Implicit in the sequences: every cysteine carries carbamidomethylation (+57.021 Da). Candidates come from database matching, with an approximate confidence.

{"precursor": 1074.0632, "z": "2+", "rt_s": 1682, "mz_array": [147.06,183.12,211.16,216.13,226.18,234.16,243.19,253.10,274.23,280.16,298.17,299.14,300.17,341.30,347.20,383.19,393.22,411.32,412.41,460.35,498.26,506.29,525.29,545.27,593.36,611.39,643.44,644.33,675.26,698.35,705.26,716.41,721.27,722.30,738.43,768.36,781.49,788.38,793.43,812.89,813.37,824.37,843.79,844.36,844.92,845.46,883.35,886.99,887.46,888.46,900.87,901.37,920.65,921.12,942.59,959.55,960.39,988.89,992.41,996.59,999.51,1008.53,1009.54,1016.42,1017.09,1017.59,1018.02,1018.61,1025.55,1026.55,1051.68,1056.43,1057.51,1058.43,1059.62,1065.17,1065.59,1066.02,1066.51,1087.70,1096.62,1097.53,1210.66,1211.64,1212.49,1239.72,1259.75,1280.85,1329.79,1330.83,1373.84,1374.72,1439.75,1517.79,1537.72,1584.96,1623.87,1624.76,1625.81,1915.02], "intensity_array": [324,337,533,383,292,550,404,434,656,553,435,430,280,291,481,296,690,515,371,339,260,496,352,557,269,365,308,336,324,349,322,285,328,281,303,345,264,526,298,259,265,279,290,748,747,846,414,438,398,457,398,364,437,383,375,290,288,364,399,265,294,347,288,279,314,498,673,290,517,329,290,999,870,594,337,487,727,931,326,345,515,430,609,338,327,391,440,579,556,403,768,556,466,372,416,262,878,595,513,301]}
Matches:
- IPLSISYYNAHGDQQIISK	very high
Molecular formula: C97H151N25O30
Share of listed intensity explained: 28%
Bonds covered: 15 of 18
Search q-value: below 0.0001
Measured neutral mass: 2146.112 Da
Labelled peaks: 1623.87 = y14 | 1373.84 = y12 | 1210.66 = y11 | 1624.76 = y14 isotope | 1374.72 = y12 isotope | 234.16 = y2 | 211.16 = b2 | 1025.55 = y9 | 1096.62 = y10 | 411.32 = b4 | 1017.59 = y18^2+ | 1065.17 = parent-H2O^2+ | 347.20 = y3 | 888.46 = y8 | 1259.75 = b11 | 1097.53 = y10 isotope | 611.39 = b6 | 460.35 = y4 | 1211.64 = y11 isotope | 183.12 = a2 | 1026.55 = y9 isotope | 147.06 = y1 | 383.19 = a4 | 1051.68 = b9 | 716.41 = y6 | 593.36 = b6-H2O | 812.89 = y14^2+

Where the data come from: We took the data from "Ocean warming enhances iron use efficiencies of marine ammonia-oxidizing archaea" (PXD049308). The sample comes from Nitrosopumilus maritimus SCM1. Recorded for this sample: strain: SCM1; material: whole cells; medium: trace metal clean medium with 1 mM ammonia. Enzyme used for proteolysis: trypsin. Spectra from Orbitrap Fusion. Low-resolution MS/MS; allow 0.5 m/z on fragment masses.